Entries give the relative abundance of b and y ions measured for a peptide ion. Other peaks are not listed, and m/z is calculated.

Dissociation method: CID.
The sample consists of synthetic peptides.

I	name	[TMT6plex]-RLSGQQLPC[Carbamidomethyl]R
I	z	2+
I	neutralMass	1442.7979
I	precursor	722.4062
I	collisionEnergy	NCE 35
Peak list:
335.150 ... 2 (y2)
386.271 ... 31 (b1)
401.205 ... 2 (y6^2)
432.202 ... 41 (y3)
450.267 ... 30 (b6^2)
473.232 ... 3 (y8^2)
499.355 ... 8 (b2)
506.809 ... 30 (b7^2)
529.774 ... 4 (y9^2)
545.286 ... 27 (y4)
555.335 ... 17 (b8^2)
586.387 ... 6 (b3)
635.350 ... 53 (b9^2)
643.409 ... 55 (b4)
673.345 ... 22 (y5)
771.467 ... 18 (b5)
801.404 ... 6 (y6)
858.425 ... 19 (y7)
899.526 ... 42 (b6)
945.457 ... 37 (y8)
1012.610 ... 100 (b7)
1058.541 ... 87 (y9)
1109.663 ... 2 (b8)
1269.693 ... 37 (b9)
//

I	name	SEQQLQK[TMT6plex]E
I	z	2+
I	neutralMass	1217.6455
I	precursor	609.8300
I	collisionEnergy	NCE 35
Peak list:
217.082 ... 1 (b2)
345.140 ... 6 (b3)
473.199 ... 10 (b4)
501.793 ... 38 (y6^2)
505.318 ... 38 (y2)
536.303 ... 100 (b7^2)
566.314 ... 2 (y7^2)
586.283 ... 40 (b5)
633.377 ... 55 (y3)
714.342 ... 16 (b6)
746.461 ... 23 (y4)
874.520 ... 13 (y5)
//

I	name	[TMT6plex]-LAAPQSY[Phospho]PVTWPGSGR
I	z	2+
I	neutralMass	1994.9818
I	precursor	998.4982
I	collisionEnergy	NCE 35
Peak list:
343.254 ... 25 (b1)
376.194 ... 7 (y4)
414.291 ... 50 (b2)
473.247 ... 60 (y5)
485.328 ... 86 (b3)
582.381 ... 3 (b4)
643.782 ... 1 (y11^2)
659.326 ... 32 (y6)
710.440 ... 15 (b5)
756.338 ... 7 (y13^2)
760.374 ... 20 (y7)
797.472 ... 11 (b6)
827.375 ... 16 (y15^2)
859.442 ... 2 (y8)
956.495 ... 39 (y9)
1040.502 ... 11 (b7)
1199.525 ... 6 (y10)
1236.623 ... 14 (b9)
1286.557 ... 18 (y11)
1337.670 ... 3 (b10)
1414.615 ... 10 (y12)
1511.668 ... 100 (y13)
1523.750 ... 13 (b11)
1582.705 ... 23 (y14)
1620.802 ... 2 (b12)
1653.742 ... 23 (y15)
1677.824 ... 2 (b13)
1821.877 ... 4 (b15)
//

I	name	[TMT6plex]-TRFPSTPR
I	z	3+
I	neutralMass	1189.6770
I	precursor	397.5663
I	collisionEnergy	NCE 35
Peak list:
175.119 ... 10 (y1)
230.629 ... 1 (y4^2)
244.163 ... 82 (b2^2)
272.172 ... 16 (y2)
279.156 ... 23 (y5^2)
317.697 ... 29 (b3^2)
331.218 ... 8 (b1)
352.690 ... 9 (y6^2)
366.224 ... 14 (b4^2)
373.219 ... 32 (y3)
409.740 ... 5 (b5^2)
430.741 ... 5 (y7^2)
460.251 ... 100 (y4)
487.319 ... 20 (b2)
508.790 ... 13 (b7^2)
557.304 ... 66 (y5)
704.373 ... 14 (y6)
//

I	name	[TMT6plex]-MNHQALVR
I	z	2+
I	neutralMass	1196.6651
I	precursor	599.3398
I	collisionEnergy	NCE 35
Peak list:
175.119 ... 10 (y1)
274.187 ... 10 (y2)
361.211 ... 17 (b1)
362.217 ... 7 (y6^2)
370.689 ... 47 (b4^2)
387.271 ... 7 (y3)
406.208 ... 100 (b5^2)
419.238 ... 5 (y7^2)
458.309 ... 12 (y4)
462.750 ... 49 (b6^2)
475.254 ... 26 (b2)
512.284 ... 24 (b7^2)
586.367 ... 33 (y5)
612.313 ... 23 (b3)
723.426 ... 23 (y6)
740.371 ... 19 (b4)
811.408 ... 26 (b5)
837.469 ... 36 (y7)
924.492 ... 34 (b6)
1023.561 ... 44 (b7)
//

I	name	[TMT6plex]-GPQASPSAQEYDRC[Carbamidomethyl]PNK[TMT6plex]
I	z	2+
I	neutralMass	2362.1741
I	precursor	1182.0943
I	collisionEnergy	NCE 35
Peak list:
376.276 ... 1 (y1)
384.244 ... 2 (b2)
490.319 ... 1 (y2)
512.303 ... 11 (b3)
583.340 ... 17 (b4)
587.371 ... 13 (y3)
670.372 ... 25 (b5)
747.402 ... 10 (y4)
767.425 ... 3 (b6)
808.897 ... 4 (b13^2)
847.412 ... 6 (y12^2)
854.457 ... 3 (b7)
888.912 ... 4 (b14^2)
890.928 ... 4 (y13^2)
903.503 ... 100 (y5)
925.494 ... 6 (b8)
926.446 ... 5 (y14^2)
937.439 ... 2 (b15^2)
990.476 ... 2 (y15^2)
994.460 ... 21 (b16^2)
1018.530 ... 8 (y6)
1039.002 ... 29 (y16^2)
1053.553 ... 5 (b9)
1310.636 ... 5 (y8)
1345.659 ... 7 (b11)
1438.695 ... 3 (y9)
1460.686 ... 98 (b12)
1509.732 ... 6 (y10)
1596.764 ... 3 (y11)
1616.787 ... 8 (b13)
1693.817 ... 43 (y12)
1776.817 ... 4 (b14)
1780.849 ... 15 (y13)
1851.886 ... 7 (y14)
1987.913 ... 7 (b16)
//